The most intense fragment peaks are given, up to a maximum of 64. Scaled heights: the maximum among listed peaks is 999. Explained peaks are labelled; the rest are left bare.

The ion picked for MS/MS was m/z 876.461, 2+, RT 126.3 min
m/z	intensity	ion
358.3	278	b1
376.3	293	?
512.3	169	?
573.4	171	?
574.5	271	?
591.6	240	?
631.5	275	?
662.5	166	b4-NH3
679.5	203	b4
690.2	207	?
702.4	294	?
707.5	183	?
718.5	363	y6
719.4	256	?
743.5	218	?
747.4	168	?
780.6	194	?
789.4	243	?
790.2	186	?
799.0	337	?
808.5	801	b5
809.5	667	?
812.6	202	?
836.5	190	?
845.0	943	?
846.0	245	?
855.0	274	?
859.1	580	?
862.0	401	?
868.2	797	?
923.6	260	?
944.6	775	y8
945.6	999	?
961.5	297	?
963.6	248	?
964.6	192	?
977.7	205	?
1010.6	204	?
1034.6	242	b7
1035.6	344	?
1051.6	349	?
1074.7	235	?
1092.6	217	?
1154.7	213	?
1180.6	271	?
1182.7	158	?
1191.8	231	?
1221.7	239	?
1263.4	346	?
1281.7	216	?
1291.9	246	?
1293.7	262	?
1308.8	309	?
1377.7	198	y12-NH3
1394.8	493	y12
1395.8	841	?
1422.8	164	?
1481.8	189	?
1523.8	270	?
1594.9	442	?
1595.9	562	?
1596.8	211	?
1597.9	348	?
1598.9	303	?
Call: [+229.1629]-QSSFEPEFVISPR
Conf.: 0.35

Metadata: Organism of origin: Homo sapiens. Protein digestion was performed with trypsin. Acquisition: CID on Orbitrap Fusion Lumos. MS2 resolution: low (0.5 m/z tolerance).